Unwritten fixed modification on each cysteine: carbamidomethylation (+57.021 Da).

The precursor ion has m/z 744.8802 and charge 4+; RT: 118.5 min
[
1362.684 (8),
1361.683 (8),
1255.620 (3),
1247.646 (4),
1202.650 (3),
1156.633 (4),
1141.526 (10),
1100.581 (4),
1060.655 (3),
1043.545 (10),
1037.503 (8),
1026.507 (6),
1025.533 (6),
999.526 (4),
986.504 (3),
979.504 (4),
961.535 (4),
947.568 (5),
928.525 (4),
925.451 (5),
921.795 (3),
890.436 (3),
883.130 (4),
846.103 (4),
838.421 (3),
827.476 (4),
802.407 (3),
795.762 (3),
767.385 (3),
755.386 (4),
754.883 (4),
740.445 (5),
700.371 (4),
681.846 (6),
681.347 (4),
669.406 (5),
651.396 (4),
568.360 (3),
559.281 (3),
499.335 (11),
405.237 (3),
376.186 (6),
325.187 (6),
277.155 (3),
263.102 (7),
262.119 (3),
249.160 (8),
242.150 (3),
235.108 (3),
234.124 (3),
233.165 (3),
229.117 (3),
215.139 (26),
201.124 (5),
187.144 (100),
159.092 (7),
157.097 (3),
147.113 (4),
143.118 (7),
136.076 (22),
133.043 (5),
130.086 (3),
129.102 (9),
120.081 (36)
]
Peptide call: TLFDLYNDRLPINFLDTSATS(ph)PVRK - 85%
Formula: C131H207N34O43P
Precursor error: +4.1 ppm
Neutral mass: 2975.492 Da
Order taken from the database: T1-L2, F3-L15, T20-S21, P22-R24
Fragment assignments:
m/z 187.144: a2
m/z 120.081: imm. F
m/z 215.139: b2
m/z 136.076: imm. Y
m/z 499.335: y4
m/z 1141.526: y10
m/z 1043.545: y10-H3PO4
m/z 129.102: y1-H2O
m/z 249.160: internal LY-CO
m/z 263.102: internal FD
m/z 376.186: internal LFD
m/z 1026.507: y9
m/z 325.187: internal PIN
m/z 925.451: y8
m/z 201.124: internal DL-CO
m/z 740.445: y7-H3PO4
m/z 669.406: y6-H3PO4
m/z 1156.633: y11-H3PO4
m/z 827.476: y8-H3PO4
m/z 147.113: y1
m/z 928.525: y9-H3PO4
m/z 700.371: internal PINFLD
m/z 838.421: y7
m/z 277.155: internal LY
m/z 130.086: y1-NH3
m/z 568.360: y5-H3PO4
m/z 234.124: internal NF-CO
m/z 235.108: internal FD-CO
m/z 767.385: y6
m/z 229.117: internal DL
m/z 262.119: internal NF

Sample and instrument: The protease used was trypsin. Setup: Orbitrap Exploris 480, HCD.